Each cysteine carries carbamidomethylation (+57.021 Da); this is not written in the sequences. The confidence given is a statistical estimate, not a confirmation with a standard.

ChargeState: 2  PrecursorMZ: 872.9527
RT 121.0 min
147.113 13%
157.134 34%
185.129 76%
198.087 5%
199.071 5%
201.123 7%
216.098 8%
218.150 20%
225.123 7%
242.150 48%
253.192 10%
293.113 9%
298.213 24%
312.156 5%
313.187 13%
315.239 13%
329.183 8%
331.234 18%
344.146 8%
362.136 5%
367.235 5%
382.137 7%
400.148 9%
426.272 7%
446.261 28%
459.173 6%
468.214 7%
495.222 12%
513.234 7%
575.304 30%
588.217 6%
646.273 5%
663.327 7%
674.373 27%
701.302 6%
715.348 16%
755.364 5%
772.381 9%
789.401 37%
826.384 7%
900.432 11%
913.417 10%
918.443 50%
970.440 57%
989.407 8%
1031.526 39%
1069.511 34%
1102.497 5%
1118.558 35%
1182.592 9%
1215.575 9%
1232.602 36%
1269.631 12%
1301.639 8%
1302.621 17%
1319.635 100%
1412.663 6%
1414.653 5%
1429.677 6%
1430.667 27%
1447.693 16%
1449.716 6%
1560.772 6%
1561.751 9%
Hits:
  LALQSNSLEDVEDLAK: 0.99
Modifications: none; Calculated monoisotopic mass: 1743.8891 Da; Intensity explained: 70%; Cleavages seen: 14 of 15
Peak labels: 147.11 = y1, 218.15 = y2, 331.23 = y3, 446.26 = y4, 575.30 = y5, 674.37 = y6, 789.40 = y7, 918.44 = y8, 1031.53 = y9, 1118.56 = y10, 1232.60 = y11, 1319.64 = y12, 1447.69 = y13, 1560.77 = y14, 185.13 = b2, 298.21 = b3, 426.27 = b4, 201.12 = y2-NH3, 900.43 = y8-H2O, 1215.58 = y11-NH3, 1429.68 = y13-H2O, 1430.67 = y13-NH3, 715.35 = y13-H2O++, 157.13 = a2, 198.09 = int(QS-H2O), 216.10 = int(QS), 242.15 = int(LQ), 313.19 = int(ALQ), 329.18 = int(LQS), 344.15 = int(EDV), 459.17 = int(DVED)

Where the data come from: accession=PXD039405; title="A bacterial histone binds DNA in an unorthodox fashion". Recorded for this sample: organism: Bdellovibrio bacteriovorus; material: cells; extract: whole cell extract; method: Q Exactive, HCD, 120 min gradient. The protease used was trypsin. Ions fragmented via HCD.